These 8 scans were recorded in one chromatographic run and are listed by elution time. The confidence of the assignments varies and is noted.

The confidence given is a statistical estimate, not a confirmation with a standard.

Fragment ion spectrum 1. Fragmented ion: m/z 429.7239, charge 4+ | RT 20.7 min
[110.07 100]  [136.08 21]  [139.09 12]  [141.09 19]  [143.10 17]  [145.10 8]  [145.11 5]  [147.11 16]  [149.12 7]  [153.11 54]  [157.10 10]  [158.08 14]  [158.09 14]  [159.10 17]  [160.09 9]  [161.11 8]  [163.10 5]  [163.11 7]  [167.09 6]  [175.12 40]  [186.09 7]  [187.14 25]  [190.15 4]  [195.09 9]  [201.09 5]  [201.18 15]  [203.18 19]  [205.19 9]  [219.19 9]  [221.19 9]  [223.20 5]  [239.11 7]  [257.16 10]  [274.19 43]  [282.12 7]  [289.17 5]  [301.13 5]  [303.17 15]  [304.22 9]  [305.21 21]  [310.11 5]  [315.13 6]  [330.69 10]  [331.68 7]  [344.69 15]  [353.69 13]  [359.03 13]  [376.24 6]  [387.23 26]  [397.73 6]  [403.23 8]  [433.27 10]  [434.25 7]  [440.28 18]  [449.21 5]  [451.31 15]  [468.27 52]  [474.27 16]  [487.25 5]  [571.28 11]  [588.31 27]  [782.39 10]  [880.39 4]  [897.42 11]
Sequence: [iTRAQ8plex]-YHTIN[Deamidated]GHNAEVR
Probability: 98%
Lower-ranked matches: none
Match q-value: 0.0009
Peaks accounted for:
  175.12 y1+
  274.19 y2+
  403.23 y3+
  474.27 y4+
  588.31 y5+
  782.39 y7+
  897.42 y8+
  449.21 y8++
  468.27 b1+
  303.17 b2++
  353.69 b3++
  158.09 y1-NH3+
  257.16 y2-NH3+
  571.28 y5-NH3+
  880.39 y8-NH3+
  344.69 b3-H2O++
  487.25 b6-H2O++
  440.28 a1+
  167.09 int GH-CO
  186.09 int NA
  195.09 int GH
  201.09 int AE
  239.11 int HT
  310.11 int N[Deamidated]GH
  315.13 int NAE
  110.07 imm. H
  136.08 imm. Y

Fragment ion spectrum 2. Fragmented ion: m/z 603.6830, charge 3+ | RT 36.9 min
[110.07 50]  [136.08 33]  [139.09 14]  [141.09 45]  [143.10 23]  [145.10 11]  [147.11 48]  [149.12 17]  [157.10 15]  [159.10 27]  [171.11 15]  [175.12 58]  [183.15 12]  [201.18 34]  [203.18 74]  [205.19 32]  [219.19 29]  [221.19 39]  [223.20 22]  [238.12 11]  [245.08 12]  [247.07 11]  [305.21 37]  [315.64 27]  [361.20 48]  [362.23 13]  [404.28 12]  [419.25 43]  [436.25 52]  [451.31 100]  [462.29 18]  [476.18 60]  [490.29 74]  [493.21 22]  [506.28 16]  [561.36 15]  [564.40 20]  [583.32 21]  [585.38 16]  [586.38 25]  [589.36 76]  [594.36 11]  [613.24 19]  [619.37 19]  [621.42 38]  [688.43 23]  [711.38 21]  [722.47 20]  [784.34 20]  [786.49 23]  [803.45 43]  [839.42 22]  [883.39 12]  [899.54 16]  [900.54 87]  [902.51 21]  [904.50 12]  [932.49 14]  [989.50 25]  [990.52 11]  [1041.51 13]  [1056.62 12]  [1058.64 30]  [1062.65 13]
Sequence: [iTRAQ8plex]-GGAVVDEGPTGIK[iTRAQ8plex] selected as M+1
Probability: 99%
Lower-ranked matches: none
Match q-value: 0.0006
Peaks accounted for:
  451.31 y1+
  564.40 y2+
  621.42 y3+
  722.47 y4+
  362.23 b1+
  419.25 b2+
  490.29 b3+
  589.36 b4+
  688.43 b5+
  803.45 b6+
  932.49 b7+
  462.29 a3+
  561.36 a4+
  904.50 a7+

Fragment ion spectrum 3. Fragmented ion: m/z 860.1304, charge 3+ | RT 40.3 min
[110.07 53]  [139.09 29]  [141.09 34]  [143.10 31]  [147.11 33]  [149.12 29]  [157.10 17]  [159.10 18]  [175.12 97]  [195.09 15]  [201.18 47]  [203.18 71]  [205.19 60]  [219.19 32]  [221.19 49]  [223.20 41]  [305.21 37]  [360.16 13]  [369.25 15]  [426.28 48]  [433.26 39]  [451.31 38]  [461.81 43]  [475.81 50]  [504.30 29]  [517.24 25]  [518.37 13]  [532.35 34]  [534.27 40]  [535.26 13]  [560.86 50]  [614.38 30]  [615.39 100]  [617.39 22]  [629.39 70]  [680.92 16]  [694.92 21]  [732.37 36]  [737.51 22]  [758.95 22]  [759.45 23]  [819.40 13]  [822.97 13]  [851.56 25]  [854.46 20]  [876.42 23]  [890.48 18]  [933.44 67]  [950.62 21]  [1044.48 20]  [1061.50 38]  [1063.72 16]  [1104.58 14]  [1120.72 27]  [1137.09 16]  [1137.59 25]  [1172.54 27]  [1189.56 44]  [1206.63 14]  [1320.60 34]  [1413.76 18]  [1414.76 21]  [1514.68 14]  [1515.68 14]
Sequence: [iTRAQ8plex]-K[iTRAQ8plex]NVLGHMQQGGSPTPFDR selected as M+1
Probability: 99%
Lower-ranked matches: none
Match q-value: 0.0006
Peaks accounted for:
  175.12 y1+
  534.27 y4+
  732.37 y6+
  819.40 y7+
  876.42 y8+
  933.44 y9+
  1061.50 y10+
  1189.56 y11+
  1320.60 y12+
  1514.68 y14+
  737.51 b1+
  369.25 b1++
  851.56 b2+
  426.28 b2++
  950.62 b3+
  475.81 b3++
  1063.72 b4+
  532.35 b4++
  1120.72 b5+
  560.86 b5++
  629.39 b6++
  694.92 b7++
  758.95 b8++
  822.97 b9++
  517.24 y4-NH3+
  1044.48 y10-NH3+
  1172.54 y11-NH3+
  195.09 int GH
  360.16 int PFD
  110.07 imm. H
  759.45 b8++ M+1
  1515.68 y14+ M+1

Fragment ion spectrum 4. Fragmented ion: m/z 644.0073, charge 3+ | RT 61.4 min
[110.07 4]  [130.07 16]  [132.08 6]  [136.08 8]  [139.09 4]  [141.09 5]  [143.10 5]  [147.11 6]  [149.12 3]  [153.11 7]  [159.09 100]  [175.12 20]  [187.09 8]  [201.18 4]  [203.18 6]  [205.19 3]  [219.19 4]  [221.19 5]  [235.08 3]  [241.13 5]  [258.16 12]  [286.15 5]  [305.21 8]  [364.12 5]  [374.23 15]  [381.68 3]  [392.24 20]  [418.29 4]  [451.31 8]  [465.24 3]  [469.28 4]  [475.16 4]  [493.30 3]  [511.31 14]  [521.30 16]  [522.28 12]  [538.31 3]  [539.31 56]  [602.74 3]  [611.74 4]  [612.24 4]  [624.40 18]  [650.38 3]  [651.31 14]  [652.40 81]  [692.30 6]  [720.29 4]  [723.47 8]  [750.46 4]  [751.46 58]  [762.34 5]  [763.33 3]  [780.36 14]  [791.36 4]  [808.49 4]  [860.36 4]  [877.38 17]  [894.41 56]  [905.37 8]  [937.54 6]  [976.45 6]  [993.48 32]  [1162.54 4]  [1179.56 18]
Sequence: [iTRAQ8plex]-SFLVWVNEED[Dehydrated]HLR
Probability: 85%
Lower-ranked matches: none
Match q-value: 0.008 | Protein match: Creatine kinase M-type (CKM, Q5XLD3)
Peaks accounted for:
  175.12 y1+
  522.28 y4+
  780.36 y6+
  894.41 y7+
  993.48 y8+
  1179.56 y9+
  392.24 b1+
  539.31 b2+
  652.40 b3+
  751.46 b4+
  937.54 b5+
  762.34 y6-H2O+
  763.33 y6-NH3+
  381.68 y6-H2O++
  877.38 y7-NH3+
  976.45 y8-NH3+
  1162.54 y9-NH3+
  521.30 b2-H2O+
  511.31 a2+
  624.40 a3+
  723.47 a4+
  235.08 int D[Dehydrated]H
  258.16 int VW-CO
  286.15 int VW
  364.12 int ED[Dehydrated]H
  110.07 imm. H
  159.09 imm. W

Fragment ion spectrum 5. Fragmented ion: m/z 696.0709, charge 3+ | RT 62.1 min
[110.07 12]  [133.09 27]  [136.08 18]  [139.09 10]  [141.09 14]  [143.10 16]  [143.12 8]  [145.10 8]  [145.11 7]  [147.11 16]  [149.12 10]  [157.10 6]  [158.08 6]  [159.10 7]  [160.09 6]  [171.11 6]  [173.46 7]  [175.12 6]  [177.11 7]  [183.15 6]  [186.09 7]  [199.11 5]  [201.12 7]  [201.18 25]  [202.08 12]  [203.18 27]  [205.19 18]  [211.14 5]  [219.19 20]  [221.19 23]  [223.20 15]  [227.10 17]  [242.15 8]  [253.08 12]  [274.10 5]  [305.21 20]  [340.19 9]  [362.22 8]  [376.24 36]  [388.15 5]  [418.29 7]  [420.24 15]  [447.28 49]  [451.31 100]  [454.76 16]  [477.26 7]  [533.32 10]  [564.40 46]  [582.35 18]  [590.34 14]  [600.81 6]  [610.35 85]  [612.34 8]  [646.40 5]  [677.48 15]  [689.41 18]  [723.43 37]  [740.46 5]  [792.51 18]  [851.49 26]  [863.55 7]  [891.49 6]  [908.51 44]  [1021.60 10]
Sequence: [iTRAQ8plex]-AAYLQGLNSADLLK[iTRAQ8plex] selected as M+1
Probability: 60%
Lower-ranked matches: [iTRAQ8plex]-AAYLQGLN[Deamidated]SADLLK[iTRAQ8plex], probability 40%
Deamidation and a 13C precursor both add about 1 Da.
Peaks accounted for for the first candidate:
  451.31 y1+
  564.40 y2+
  677.48 y3+
  792.51 y4+
  863.55 y5+
  376.24 b1+
  447.28 b2+
  610.35 b3+
  723.43 b4+
  851.49 b5+
  908.51 b6+
  1021.60 b7+
  891.49 b6-NH3+
  582.35 a3+
  143.12 int GL-CO
  171.11 int GL
  186.09 int QG
  202.08 int NS
  242.15 int LQ
  274.10 int SAD
  388.15 int NSAD
  136.08 imm. Y

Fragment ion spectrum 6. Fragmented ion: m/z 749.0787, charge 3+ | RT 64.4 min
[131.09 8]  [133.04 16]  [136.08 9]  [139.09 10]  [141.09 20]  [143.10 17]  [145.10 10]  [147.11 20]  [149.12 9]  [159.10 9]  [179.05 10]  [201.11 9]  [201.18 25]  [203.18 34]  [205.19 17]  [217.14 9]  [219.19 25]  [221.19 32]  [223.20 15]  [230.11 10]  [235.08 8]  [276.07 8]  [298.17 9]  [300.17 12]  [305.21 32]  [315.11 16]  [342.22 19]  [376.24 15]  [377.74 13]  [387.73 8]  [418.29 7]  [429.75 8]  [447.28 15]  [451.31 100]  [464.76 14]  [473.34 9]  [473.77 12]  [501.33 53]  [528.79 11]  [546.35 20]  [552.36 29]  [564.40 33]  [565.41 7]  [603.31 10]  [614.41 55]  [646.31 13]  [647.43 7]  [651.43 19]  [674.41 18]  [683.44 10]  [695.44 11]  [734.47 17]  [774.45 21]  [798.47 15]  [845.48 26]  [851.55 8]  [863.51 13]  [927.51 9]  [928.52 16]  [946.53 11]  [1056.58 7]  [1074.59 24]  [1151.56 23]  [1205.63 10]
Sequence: [iTRAQ8plex]-PVIC[Carbamidomethyl]ATQMLESM[Oxidation]IK[iTRAQ8plex]
Probability: 99%
Lower-ranked matches: none
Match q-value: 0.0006 | Protein match: Pyruvate kinase (PKM, A0A0B8S031)
Peaks accounted for:
  451.31 y1+
  564.40 y2+
  798.47 y4+
  927.51 y5+
  501.33 b2+
  614.41 b3+
  774.45 b4+
  845.48 b5+
  946.53 b6+
  1074.59 b7+
  1205.63 b8+
  647.43 y3-CH4SO+
  734.47 y4-CH4SO+
  863.51 y5-CH4SO+
  928.52 b6-H2O+
  1056.58 b7-H2O+
  473.34 a2+
  133.04 imm. C(cam)

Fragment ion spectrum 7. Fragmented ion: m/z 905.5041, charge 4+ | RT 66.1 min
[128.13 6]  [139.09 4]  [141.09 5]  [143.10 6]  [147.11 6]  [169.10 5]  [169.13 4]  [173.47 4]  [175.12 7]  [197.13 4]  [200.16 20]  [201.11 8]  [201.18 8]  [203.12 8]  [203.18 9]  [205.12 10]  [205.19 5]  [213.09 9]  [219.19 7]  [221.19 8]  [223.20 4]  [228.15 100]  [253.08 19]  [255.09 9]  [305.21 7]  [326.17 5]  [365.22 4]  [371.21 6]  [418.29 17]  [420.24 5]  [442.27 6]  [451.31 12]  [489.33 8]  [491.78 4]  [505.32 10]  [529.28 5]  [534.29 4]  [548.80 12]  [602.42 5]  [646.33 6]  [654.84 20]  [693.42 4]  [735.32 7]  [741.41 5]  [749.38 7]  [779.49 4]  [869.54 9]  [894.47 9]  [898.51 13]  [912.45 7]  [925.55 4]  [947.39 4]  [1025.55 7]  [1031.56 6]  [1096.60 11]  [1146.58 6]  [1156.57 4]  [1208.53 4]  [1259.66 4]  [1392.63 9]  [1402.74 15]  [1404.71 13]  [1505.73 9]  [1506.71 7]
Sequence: [iTRAQ8plex]-HIADLAGNPDLVLPVPAFNVIN[Deamidated]GGSHAGNK[iTRAQ8plex] selected as M+2
Probability: 90%
Lower-ranked matches: none
Peaks accounted for:
  451.31 y1+
  693.42 y4+
  1031.56 y8+
  1146.58 y9+
  1259.66 y10+
  894.47 y15++
  442.27 b1+
  741.41 b4+
  371.21 b4++
  925.55 b6+
  491.78 b7++
  1096.60 b8+
  548.80 b8++
  654.84 b10++
  646.33 b10-NH3++

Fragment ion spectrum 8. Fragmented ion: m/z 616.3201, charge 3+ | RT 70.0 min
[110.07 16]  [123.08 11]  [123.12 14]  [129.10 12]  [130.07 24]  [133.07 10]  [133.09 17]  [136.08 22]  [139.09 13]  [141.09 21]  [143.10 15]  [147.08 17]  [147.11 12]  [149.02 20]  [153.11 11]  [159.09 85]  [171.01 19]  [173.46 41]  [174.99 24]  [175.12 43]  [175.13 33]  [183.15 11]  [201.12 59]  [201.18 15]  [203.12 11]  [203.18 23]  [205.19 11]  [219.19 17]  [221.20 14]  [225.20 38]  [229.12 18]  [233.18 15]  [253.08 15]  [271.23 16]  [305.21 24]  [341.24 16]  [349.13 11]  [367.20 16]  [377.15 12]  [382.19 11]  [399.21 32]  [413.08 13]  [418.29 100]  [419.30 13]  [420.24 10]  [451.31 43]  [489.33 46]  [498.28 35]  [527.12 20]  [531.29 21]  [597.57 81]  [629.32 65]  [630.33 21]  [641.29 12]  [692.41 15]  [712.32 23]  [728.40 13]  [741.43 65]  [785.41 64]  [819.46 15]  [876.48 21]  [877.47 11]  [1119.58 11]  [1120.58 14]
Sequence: [iTRAQ8plex]-LAQSN[Deamidated]GWGVMVSHR
Probability: 98%
Lower-ranked matches: none
Peaks accounted for:
  175.12 y1+
  399.21 y3+
  498.28 y4+
  629.32 y5+
  728.40 y6+
  785.41 y7+
  418.29 b1+
  489.33 b2+
  819.46 b5+
  876.48 b6+
  1119.58 b8+
  382.19 y3-NH3+
  110.07 imm. H
  159.09 imm. W
  1120.58 b8+ M+1

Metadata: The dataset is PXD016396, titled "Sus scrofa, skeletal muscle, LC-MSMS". Source organism: Sus scrofa domesticus. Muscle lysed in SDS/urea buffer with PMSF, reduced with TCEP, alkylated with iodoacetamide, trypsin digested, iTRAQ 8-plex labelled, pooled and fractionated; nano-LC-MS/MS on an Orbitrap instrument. The sample: run type: fraction series; strain: Duroc x Landrace x Large White crossbred; material: longissimus dorsi skeletal muscle; multiplexed diets: control (1.31% lysine), lysine deficiency (0.83% lysine), lysine rescue, pooled reference; fraction: 8. The protease used was trypsin. Spectra were recorded on Orbitrap Fusion using HCD fragmentation.